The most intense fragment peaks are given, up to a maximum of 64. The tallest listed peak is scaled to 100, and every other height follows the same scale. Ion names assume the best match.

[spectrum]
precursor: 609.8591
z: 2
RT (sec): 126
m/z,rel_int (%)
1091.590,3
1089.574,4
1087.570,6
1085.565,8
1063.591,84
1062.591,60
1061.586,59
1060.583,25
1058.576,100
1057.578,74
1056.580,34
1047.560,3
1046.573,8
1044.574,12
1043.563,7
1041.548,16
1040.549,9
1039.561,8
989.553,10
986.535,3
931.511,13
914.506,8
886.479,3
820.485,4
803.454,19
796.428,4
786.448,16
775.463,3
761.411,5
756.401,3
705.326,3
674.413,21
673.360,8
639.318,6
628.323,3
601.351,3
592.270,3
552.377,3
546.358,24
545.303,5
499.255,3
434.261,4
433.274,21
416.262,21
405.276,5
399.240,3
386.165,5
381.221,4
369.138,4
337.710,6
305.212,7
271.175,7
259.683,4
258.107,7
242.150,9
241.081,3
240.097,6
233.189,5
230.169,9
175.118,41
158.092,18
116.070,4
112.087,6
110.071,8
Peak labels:
mz,ion
175.118,y1
416.262,y3
545.303,y4
673.360,y5
786.448,y6
433.274,b1
546.358,b2
674.413,b3
803.454,b4
931.511,b5
158.092,y1-NH3
271.175,y2-NH3
399.240,y3-NH3
914.506,b5-NH3
405.276,a1
775.463,a4
601.351,precursor-NH3 2+
386.165,internal QEQ
112.087,R-NH3 immonium
305.212,cleaved tag
Candidate: [TMTpro]-QLQEQIR, possible; or [TMTpro]-QLQEQLR, possible

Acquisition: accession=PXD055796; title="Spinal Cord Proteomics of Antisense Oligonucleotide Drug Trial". Species sampled: Homo sapiens. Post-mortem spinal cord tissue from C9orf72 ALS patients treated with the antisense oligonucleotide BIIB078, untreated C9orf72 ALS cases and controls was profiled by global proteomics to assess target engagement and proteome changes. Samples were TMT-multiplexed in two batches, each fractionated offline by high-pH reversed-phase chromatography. Sample conditions: run type: fraction series; material: spinal cord tissue; extract: high-pH reversed-phase peptide fraction; fraction: 58. The proteins were cleaved with trypsin. Mass spectrometer Orbitrap Astral, fragmentation HCD.